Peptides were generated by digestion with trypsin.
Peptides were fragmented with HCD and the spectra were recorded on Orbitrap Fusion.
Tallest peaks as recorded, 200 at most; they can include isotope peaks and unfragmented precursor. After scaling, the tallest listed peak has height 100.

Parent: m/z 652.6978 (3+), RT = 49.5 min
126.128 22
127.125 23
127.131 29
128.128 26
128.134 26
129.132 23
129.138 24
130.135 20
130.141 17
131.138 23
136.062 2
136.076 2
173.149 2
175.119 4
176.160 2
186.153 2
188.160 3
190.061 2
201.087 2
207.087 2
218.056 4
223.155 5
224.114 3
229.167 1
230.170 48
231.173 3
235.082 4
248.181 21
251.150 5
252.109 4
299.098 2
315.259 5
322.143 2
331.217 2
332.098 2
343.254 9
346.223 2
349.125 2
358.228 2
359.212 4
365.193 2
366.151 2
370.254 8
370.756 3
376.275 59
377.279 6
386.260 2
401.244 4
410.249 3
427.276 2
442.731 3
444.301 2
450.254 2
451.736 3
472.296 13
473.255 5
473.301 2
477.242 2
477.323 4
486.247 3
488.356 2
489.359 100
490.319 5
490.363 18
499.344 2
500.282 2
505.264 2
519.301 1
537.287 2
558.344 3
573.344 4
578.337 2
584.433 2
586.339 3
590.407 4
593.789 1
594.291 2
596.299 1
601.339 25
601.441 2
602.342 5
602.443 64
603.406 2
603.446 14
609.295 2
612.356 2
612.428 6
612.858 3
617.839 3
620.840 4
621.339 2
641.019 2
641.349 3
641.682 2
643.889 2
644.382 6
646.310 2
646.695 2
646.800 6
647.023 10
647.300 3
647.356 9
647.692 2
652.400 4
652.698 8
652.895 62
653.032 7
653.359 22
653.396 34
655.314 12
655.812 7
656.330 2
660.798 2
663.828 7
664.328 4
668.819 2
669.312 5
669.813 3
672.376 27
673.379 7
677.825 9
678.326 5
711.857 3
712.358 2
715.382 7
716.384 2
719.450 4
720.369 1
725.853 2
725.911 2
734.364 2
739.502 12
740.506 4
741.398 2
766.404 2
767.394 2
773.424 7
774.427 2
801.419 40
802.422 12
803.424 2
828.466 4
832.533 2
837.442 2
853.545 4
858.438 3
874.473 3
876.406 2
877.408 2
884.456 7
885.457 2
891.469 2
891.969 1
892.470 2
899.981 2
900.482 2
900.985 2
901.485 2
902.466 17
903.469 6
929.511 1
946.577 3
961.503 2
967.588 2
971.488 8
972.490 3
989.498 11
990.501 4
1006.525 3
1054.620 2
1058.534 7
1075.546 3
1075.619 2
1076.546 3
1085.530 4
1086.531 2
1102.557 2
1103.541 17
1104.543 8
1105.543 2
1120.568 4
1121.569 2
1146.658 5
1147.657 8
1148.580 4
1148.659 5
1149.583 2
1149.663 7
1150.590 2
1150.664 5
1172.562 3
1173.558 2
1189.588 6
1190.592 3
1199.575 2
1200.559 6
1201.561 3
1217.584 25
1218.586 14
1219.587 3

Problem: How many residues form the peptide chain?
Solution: It contains 13 residues.

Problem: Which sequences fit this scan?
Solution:
1) (tmt)-LEEAETSNNHLLK(tmt) (confidence 0.99)

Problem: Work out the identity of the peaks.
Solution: 489.36 is y2; 602.44 is y3; 376.28 is y1; 230.17 is cleaved tag; 801.42 is b5; 127.13 is reporter ion; 672.38 is b4; 128.13 is reporter ion; 128.13 is reporter ion; 1217.58 is b9; 601.34 is b3; 129.14 is reporter ion; 127.13 is reporter ion; 129.13 is reporter ion; 131.14 is reporter ion; 126.13 is reporter ion; 130.14 is reporter ion; 490.36 is y2 isotope; 902.47 is b6; 130.14 is reporter ion; 1103.54 is b8; 1218.59 is b9 isotope; 603.45 is y3 isotope; 472.30 is b2; 739.50 is y4; 802.42 is b5 isotope; 989.50 is b7; 647.02 is precursor-NH3+++; 647.36 is precursor-NH3+++ isotope; 677.83 is b10++; 343.25 is b1; 370.25 is y4++; 971.49 is b7-H2O; 652.70 is precursor+++; 1104.54 is b8 isotope; 653.03 is precursor+++ isotope; 673.38 is b4 isotope; 773.42 is a5; 884.46 is b6-H2O; 377.28 is y1 isotope; 1189.59 is a9; 644.38 is a4; 1200.56 is b9-NH3; 903.47 is b6 isotope; 223.16 is int. HL-CO; 251.15 is int. HL; 315.26 is a1; 669.31 is b10-NH3++; 602.34 is b3 isotope; 678.33 is b10++ isotope; 573.34 is a3; 990.50 is b7 isotope; 252.11 is int. NH; 1085.53 is b8-H2O; 853.55 is y5; 740.51 is y4 isotope; 1219.59 is b9 2nd isotope; 1075.55 is a8; 224.11 is int. NH-CO; 1190.59 is a9 isotope; 1076.55 is a8 isotope; 874.47 is a6; 231.17 is cleaved tag isotope; 972.49 is b7-H2O isotope; 669.81 is b10-NH3++ isotope; 1201.56 is b9-NH3 isotope; 370.76 is y4++ isotope; 444.30 is a2; 961.50 is a7; 1199.58 is b9-H2O; 1086.53 is b8-H2O isotope; 885.46 is b6-H2O isotope; 734.36 is b11++; 647.69 is precursor-NH3+++ 2nd isotope; 668.82 is b10-H2O++; 725.85 is b11-NH3++; 967.59 is y6; 1054.62 is y7; 774.43 is a5 isotope; 473.30 is b2 isotope; 201.09 is int. EA; 803.42 is b5 2nd isotope; 584.43 is y3-H2O; 578.34 is y8++; 427.28 is y5++; 365.19 is int. NHL; 366.15 is int. NNH; 646.70 is precursor-H2O+++; 1105.54 is b8 2nd isotope; 519.30 is y7-NH3++

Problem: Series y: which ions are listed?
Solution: y1, y2, y3, y4, y5, y6, y7 and y8.